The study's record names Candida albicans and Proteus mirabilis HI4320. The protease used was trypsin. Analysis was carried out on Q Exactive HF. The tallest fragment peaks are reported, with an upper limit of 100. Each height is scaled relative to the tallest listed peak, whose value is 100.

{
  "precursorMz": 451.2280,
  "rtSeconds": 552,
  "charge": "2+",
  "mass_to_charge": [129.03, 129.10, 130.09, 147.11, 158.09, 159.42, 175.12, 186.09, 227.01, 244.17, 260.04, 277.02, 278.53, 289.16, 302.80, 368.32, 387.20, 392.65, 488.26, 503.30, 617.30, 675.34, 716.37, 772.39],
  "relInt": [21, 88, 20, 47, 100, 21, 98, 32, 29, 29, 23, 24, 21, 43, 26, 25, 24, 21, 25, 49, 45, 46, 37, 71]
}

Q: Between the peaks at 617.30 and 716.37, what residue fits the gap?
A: The observed gap, 99.07, agrees with the residue mass of valine (V), 99.07.

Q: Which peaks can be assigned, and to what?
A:
* 158.09 = a2
* 175.12 = y1
* 617.30 = y5
* 716.37 = y6
* 186.09 = b2
* 488.26 = y4

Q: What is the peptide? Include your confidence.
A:
#1 NAVENAQR | near certain

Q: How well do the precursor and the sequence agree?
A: A theoretical m/z of 451.2279 puts the error at +0.1 ppm.

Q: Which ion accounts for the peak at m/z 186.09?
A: The annotation at m/z 186.09 is b2, which stands for the first 2 residues (NA), charge 1+.

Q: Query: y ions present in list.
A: y1, y4, y5 and y6.